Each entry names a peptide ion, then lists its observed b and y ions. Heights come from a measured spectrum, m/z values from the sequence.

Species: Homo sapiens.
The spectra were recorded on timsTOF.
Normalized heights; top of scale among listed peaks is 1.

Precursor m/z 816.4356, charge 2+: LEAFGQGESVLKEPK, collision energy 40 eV
243.13/0.41 [b2] 314.17/0.47 [b3] 373.21/0.55 [y3]
461.24/0.53 [b4] 501.30/1.00 [y4] 518.26/0.96 [b5]
614.39/0.40 [y5] 646.32/0.35 [b6] 713.46/0.42 [y6]
800.49/0.13 [y7] 919.42/0.37 [b9] 929.53/0.34 [y8]
986.55/0.59 [y9] 1018.48/0.26 [b10] 1131.57/0.19 [b11]
1171.63/0.42 [y11] 1318.70/0.27 [y12] 1388.71/0.36 [b13]
1389.74/0.18 [y13]

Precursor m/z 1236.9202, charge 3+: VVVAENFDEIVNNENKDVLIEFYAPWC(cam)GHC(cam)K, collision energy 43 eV
369.25/0.47 [b4] 944.39/0.49 [y7] 1069.00/0.90 [y17++]
1325.56/0.76 [y10] 1347.67/0.35 [b23++] 1418.17/1.00 [y23++]
1454.60/0.38 [y11]

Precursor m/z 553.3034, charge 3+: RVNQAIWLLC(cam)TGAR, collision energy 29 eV
246.16/0.35 [y2] 285.16/0.34 [b5++] 303.18/0.29 [y3]
339.17/0.21 [y6++] 370.22/0.22 [b3] 404.23/0.26 [y4]
434.74/0.49 [b7++] 488.76/0.47 [y8++] 498.28/1.00 [b4]
564.26/0.34 [y5] 569.32/0.73 [b5] 677.34/0.69 [y6]
678.37/0.55 [b11++] 682.40/0.46 [b6] 751.40/0.16 [y13++]
790.42/0.31 [y7] 868.48/0.44 [b7] 976.50/0.33 [y8]
981.56/0.19 [b8] 1089.59/0.14 [y9] 1094.65/0.13 [b9]

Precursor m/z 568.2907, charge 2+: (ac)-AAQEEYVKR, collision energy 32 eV
303.21/0.67 [y2] 402.28/0.52 [y3] 442.19/0.69 [b4]
565.35/0.71 [y4] 571.24/0.37 [b5] 694.39/0.37 [y5]
823.43/1.00 [y6] 951.49/0.79 [y7] 961.46/0.18 [b8]
1022.53/0.34 [y8]

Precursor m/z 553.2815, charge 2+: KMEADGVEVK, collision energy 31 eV
460.22/0.70 [b4] 531.31/0.57 [y5] 575.25/0.71 [b5]
632.27/0.61 [b6] 646.34/0.56 [y6] 717.38/0.32 [y7]
731.34/0.49 [b7] 846.42/1.00 [y8] 860.38/0.48 [b8]
959.45/0.65 [b9] 977.46/0.71 [y9]